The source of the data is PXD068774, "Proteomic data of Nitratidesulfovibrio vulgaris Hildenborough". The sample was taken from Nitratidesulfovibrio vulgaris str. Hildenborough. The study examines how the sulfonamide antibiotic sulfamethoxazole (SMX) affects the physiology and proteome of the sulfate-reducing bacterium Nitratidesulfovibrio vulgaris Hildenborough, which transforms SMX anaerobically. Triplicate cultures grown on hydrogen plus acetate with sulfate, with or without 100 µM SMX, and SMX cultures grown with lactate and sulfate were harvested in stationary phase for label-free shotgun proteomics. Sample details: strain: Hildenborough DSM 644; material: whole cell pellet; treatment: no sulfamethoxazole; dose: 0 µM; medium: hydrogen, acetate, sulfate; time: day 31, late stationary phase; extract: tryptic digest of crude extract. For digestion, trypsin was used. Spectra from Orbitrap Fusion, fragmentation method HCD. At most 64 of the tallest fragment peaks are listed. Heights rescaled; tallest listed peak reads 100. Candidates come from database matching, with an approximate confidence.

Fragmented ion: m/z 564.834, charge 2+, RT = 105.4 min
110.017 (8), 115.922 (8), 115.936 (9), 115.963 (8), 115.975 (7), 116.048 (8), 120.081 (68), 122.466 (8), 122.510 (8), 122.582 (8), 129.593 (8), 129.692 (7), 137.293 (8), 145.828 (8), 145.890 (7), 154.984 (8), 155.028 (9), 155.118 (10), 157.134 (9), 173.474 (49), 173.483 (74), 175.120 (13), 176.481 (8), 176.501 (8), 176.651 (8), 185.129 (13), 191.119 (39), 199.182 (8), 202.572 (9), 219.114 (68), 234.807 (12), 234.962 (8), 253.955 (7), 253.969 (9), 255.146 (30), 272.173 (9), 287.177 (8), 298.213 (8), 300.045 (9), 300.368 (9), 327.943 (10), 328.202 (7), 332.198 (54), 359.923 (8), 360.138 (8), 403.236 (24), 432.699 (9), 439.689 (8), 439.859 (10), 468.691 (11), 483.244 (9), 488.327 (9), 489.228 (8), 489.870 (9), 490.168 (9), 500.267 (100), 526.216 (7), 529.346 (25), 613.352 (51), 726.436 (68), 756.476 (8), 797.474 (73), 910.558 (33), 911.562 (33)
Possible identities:
* FALALLPMPR, probability 0.99
Modified residues: none
Formula: C54H89N13O11S
Calculated monoisotopic mass: 1127.6525 Da
Matched intensity: 58%
Bonds covered: 7 of 9
Taxon: Nitratidesulfovibrio vulgaris
Observed mass: 1127.653 Da
Order taken from the database: F1-A2, P7-M8
Identified fragments: 500.267 is y4 | 797.474 is y7 | 120.081 is imm. F | 219.114 is b2 | 726.436 is y6 | 332.198 is b3 | 613.352 is y5 | 191.119 is a2 | 911.562 is y8 isotope | 910.558 is y8 | 255.146 is y2-NH3 | 403.236 is b4 | 175.120 is y1 | 185.129 is int. AL | 272.173 is y2 | 483.244 is y4-NH3 | 157.134 is int. AL-CO | 298.213 is int. LAL